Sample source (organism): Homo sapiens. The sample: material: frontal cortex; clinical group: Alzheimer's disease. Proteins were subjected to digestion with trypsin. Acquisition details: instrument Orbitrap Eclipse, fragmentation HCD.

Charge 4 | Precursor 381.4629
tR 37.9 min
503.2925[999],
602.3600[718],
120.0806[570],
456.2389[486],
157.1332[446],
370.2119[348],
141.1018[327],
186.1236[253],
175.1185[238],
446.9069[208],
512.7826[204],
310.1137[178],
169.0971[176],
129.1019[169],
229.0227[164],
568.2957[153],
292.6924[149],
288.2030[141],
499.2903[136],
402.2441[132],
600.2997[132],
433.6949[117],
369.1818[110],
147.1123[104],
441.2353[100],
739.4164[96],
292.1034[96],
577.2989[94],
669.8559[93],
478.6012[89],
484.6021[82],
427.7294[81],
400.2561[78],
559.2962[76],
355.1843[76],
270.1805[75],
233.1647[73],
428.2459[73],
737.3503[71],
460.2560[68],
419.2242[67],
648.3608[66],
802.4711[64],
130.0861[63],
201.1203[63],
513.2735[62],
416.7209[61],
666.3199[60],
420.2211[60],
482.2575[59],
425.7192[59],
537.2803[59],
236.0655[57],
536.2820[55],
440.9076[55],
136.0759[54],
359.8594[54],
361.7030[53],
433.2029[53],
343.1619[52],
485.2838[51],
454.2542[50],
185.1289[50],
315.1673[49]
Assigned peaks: 175.12 y1+ +R, 288.20 y2+ +L, 402.24 y3+ +N, 503.29 y4+ +T, 602.36 y5+ +V, 739.42 y6+ +H, 370.21 y6++, 427.73 y7++ +D, 456.24 y8++ +G, 512.78 y9++ +L, 577.30 y10++ +E, 669.86 y11++ +K(cam), 446.91 y11+++, 484.60 y12+++ +I, 185.13 b2+ +AI, 499.29 b4+ +K(cam)E, 485.28 y4-H2O+, 361.70 y6-NH3++, 568.30 y10-H2O++, 482.26 b4-NH3+, 157.13 a2+, 310.11 int. GDH, 315.17 int. K(cam)E, 428.25 int. IK(cam)E
Call: AIK(cam)ELGDHVTNLR (prob. 0.50) / (cam)-AIKELGDHVTNLR (prob. 0.30) / AIKE(cam)LGDHVTNLR (prob. 0.05)
Measured neutral mass: 1521.822 Da